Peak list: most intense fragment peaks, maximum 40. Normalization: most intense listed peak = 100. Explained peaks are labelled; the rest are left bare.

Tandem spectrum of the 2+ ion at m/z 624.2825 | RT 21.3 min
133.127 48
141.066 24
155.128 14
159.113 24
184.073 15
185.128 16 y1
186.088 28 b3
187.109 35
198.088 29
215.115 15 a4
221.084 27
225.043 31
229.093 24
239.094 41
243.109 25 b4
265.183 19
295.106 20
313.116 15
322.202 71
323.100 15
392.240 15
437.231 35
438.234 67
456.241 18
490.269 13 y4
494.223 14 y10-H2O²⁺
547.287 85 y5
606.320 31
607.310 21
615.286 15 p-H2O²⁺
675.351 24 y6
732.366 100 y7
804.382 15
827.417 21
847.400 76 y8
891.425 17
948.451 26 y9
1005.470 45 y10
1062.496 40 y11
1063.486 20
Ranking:
1) GGAGGTDGQGGTFR[Label:13C(6)15N(4)] - 0.90
PTMs: a heavy SILAC label on R14; Monoisotopic mass: 1246.5566 Da; Precursor mass error: -4.9 ppm; Share of listed intensity explained: 42%; Backbone bonds with an ion: 9 of 13; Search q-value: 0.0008; From protein: DnaJ homolog subfamily B member 4 (DNAJB4, Q9UDY4); Residues: 74-87; Precursor neutral mass: 1246.550 Da; Stretches of unproven order: G1-A3, G11-F13

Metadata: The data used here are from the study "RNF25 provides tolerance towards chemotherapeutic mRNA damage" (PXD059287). Source species: Homo sapiens. Protein cleavage by trypsin. Measured on Q Exactive Plus (HCD).